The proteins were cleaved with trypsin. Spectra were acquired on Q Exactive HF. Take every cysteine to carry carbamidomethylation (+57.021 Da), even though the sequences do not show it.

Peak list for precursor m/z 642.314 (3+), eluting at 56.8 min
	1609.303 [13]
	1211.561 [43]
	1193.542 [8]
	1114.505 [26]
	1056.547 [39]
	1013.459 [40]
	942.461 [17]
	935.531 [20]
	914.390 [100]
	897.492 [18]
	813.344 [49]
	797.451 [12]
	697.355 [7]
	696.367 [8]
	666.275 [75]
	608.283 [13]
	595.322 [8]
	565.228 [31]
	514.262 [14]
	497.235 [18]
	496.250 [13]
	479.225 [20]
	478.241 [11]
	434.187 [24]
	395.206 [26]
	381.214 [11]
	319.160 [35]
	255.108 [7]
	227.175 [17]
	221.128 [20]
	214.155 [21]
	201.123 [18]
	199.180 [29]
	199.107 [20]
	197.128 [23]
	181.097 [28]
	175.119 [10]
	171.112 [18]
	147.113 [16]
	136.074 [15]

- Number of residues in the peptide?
  Residue count: 18.

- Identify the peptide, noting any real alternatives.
  QIGNTVTPTVTFTMDGDK (confidence 99%)

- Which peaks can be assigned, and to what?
  y1 (147.113); y3 (319.160); y4 (434.187); y5 (565.228); y6 (666.275); y7 (813.344); y8 (914.390); y9 (1013.459); y10 (1114.505); y11 (1211.561); b5 (514.262); y11-H2O (1193.542); b4-H2O (395.206); b5-H2O (496.250); b5-NH3 (497.235); b6-H2O (595.322); b7-H2O (696.367); b7-NH3 (697.355); a2 (214.155); int. IG (171.112); int. TP-H2O (181.097); int. TP (199.107); int. TV (201.123)

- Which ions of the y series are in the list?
  y1, y3, y4, y5, y6, y7, y8, y9, y10 and y11.

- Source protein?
  14 kDa fatty acid-binding protein (P29498), residues 31 to 48.

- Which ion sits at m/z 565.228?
  The peak at m/z 565.228 is y5: the last 5 residues (MDGDK), charge 1+.